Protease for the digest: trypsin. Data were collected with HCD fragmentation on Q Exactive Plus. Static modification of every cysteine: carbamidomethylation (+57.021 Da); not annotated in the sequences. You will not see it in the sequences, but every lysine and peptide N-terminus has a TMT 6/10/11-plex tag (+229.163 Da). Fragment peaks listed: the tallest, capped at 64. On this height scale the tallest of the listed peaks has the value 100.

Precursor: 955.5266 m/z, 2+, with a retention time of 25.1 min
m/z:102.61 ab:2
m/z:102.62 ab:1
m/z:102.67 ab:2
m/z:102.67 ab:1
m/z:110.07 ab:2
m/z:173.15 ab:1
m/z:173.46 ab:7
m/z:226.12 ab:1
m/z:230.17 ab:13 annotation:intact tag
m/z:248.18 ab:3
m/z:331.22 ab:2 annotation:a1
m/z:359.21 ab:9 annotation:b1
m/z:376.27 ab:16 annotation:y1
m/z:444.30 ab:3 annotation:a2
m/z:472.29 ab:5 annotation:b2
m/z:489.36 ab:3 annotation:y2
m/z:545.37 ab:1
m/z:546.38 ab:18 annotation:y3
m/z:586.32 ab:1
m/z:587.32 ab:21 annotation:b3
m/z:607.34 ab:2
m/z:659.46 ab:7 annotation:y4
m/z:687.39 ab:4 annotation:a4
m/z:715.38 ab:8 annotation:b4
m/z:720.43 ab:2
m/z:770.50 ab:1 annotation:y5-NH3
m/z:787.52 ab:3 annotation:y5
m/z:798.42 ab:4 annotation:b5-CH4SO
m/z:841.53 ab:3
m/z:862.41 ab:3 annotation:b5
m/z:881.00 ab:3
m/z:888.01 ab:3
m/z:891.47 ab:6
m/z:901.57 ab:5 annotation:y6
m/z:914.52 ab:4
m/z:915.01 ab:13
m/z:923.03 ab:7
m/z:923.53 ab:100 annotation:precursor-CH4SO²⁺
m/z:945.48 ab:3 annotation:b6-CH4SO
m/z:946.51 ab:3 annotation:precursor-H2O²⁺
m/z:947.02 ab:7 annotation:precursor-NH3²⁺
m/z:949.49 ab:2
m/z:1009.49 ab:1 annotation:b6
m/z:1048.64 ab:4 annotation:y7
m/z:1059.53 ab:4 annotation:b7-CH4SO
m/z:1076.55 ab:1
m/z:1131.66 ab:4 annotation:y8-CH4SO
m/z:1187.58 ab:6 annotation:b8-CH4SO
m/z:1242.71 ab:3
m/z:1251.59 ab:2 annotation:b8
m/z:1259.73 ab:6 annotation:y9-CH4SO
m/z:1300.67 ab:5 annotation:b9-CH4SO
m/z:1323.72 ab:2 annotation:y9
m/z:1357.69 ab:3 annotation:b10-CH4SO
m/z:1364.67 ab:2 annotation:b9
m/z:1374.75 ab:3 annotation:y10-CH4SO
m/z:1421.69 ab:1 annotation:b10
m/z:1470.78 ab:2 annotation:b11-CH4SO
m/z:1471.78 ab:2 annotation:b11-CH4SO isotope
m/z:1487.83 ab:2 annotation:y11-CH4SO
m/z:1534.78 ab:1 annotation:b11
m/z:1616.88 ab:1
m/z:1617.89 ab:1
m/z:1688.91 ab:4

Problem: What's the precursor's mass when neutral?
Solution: (m/z − 1.00728) × 2 = 1909.039 Da.

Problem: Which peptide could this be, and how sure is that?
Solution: EIDQM[Oxidation]FNQIGIK - 99%